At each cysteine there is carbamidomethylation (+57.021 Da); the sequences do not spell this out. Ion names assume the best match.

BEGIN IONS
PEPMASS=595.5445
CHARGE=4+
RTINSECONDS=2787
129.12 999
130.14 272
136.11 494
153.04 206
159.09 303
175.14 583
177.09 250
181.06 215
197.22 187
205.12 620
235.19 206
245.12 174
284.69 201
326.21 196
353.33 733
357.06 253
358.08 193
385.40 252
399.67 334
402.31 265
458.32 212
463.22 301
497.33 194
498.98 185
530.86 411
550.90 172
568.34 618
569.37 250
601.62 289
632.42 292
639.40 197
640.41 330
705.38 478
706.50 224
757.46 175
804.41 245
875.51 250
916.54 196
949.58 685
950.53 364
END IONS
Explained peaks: [(353.33, "y6^2"), (205.12, "b2"), (568.34, "y5"), (175.14, "y1"), (136.11, "imm(Y)"), (705.38, "y6"), (640.41, "y12^2"), (875.51, "y8"), (569.37, "y5 13C"), (177.09, "a2"), (804.41, "y7"), (706.50, "y6 13C"), (284.69, "y5^2"), (916.54, "y18^2"), (497.33, "y4"), (757.46, "y14^2"), (550.90, "b11^2")]
Top candidate: FGVPM[Oxidation]GFGGPHAGYLAVHANHAR
How sure: highly likely, 90%
Modified residues: oxidation on M5 | Formula: C108H155N33O27S | Calculated mass: 2378.1491 Da | Matched intensity: 46% | Bond coverage: 10 of 22 | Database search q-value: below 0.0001 | Protein match: Glycine dehydrogenase (decarboxylating) (gcvP, A0QYF7) | Protein's organism: Mycolicibacterium smegmatis | Measured neutral mass: 2378.149 Da

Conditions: The sample was taken from Mycolicibacterium smegmatis. Experimental condition: material: whole cells; medium: Middlebrook 7H9; time: mid-exponential phase (OD600 0.8); genotype: nagA deletion mutant. Peptides were produced with trypsin as the protease. Data were collected on Orbitrap Fusion. MS2 resolution: low (0.5 m/z tolerance).